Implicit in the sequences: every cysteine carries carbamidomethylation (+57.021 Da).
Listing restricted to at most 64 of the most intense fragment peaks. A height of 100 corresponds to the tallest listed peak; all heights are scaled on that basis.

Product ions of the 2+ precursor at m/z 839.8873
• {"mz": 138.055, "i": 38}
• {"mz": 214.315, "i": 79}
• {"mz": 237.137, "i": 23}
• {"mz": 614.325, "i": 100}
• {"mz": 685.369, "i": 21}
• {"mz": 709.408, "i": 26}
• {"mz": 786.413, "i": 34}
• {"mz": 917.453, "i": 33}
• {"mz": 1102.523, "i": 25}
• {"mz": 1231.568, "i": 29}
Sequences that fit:
  TSTSAENAMTAPSPSAR 0.90
Calculated mass: 1677.7628 Da | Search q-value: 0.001 | Stretches of unproven order: T1-A5, N7-A8, P12-R17
Assigned peaks:
614.325,y6
685.369,y7
786.413,y8
917.453,y9
1102.523,y11
1231.568,y12

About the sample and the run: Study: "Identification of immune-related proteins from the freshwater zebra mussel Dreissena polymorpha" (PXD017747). The material is from Dreissena polymorpha. Digestion of the proteins employed trypsin. Run on Q Exactive HF.